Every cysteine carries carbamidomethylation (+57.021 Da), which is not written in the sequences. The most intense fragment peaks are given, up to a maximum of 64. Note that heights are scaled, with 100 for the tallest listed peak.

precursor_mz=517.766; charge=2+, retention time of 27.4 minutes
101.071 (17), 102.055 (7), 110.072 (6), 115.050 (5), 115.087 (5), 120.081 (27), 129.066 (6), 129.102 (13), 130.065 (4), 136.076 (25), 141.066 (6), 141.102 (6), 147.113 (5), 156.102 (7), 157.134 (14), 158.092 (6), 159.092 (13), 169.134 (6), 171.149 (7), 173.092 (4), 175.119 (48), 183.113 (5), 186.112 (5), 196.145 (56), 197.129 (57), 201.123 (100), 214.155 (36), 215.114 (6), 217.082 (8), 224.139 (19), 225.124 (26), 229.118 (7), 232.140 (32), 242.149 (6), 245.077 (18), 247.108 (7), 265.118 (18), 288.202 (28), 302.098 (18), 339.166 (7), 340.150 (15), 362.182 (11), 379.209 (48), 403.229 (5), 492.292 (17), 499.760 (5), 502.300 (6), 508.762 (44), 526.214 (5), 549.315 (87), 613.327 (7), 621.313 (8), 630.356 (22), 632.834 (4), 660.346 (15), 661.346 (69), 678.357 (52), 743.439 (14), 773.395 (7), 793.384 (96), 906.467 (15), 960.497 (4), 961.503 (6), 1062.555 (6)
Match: QLDEGLFGR (prob. 99%)
Modified residues: none
Molecular formula: C45H71N13O15
Monoisotopic mass: 1033.5193 Da
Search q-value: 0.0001
Organism: Mus musculus
Order not shown by the fragments: none
Fragment matches:
101.07 → a1+
102.06 → imm(E)
120.08 → imm(F)
158.09 → y1-NH3+
175.12 → y1+
201.12 → internal LD-CO
214.16 → a2+
215.11 → y2-NH3+
217.08 → internal DE-CO
224.14 → b2-H2O+
225.12 → b2-NH3+
229.12 → internal LD
232.14 → y2+
242.15 → b2+
245.08 → internal DE
302.10 → internal DEG
339.17 → b3-H2O+
340.15 → b3-NH3+
362.18 → y3-NH3+
379.21 → y3+
492.29 → y4+
508.76 → prec-H2O++
526.21 → b5-NH3+
549.32 → y5+
660.35 → y6-H2O+
678.36 → y6+
793.38 → y7+
906.47 → y8+

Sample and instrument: The sample under study is from Mus musculus. Sample conditions: strain: NIH3T3; material: cell lysate; extract: biotinylated 20(S)-hydroxycholesterol probe pulldown. The digest was prepared with trypsin. Note that fragmentation was by HCD.